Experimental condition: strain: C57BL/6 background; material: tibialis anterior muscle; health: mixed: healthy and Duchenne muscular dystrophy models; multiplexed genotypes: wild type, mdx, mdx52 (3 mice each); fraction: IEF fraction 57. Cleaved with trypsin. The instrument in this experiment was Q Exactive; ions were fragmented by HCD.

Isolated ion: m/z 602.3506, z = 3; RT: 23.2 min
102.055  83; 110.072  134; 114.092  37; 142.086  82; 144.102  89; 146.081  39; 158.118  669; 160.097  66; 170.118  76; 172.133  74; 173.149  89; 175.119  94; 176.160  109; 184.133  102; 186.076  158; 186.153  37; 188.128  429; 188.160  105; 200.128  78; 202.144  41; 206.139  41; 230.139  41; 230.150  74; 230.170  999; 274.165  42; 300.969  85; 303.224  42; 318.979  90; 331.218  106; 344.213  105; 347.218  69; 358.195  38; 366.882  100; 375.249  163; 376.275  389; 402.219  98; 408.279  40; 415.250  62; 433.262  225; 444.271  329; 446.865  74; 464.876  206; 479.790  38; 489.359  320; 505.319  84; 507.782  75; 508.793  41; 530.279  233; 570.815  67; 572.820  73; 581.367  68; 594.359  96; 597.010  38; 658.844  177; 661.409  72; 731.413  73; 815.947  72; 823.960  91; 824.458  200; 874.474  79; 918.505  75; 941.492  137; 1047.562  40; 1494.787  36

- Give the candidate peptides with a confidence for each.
  - [TMT6plex]-NAK[TMT6plex]DEQGDLK[TMT6plex] [99%]

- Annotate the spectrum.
  imm. E at 102.055, cleaved tag at 230.170, b1 at 344.213, y1 at 376.275, b2 at 415.250, b4 2+ at 444.271, y2 at 489.359, b5 2+ at 508.793, b6 2+ at 572.820, b8 2+ at 658.844, y4 at 661.409, y9 2+ at 731.413, y6 at 918.505

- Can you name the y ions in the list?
  y1, y2, y4, y6 and y9.

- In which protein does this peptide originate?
  Zinc finger MYM-type protein 4 (Zmym4, A2A791), residues 1223 to 1232.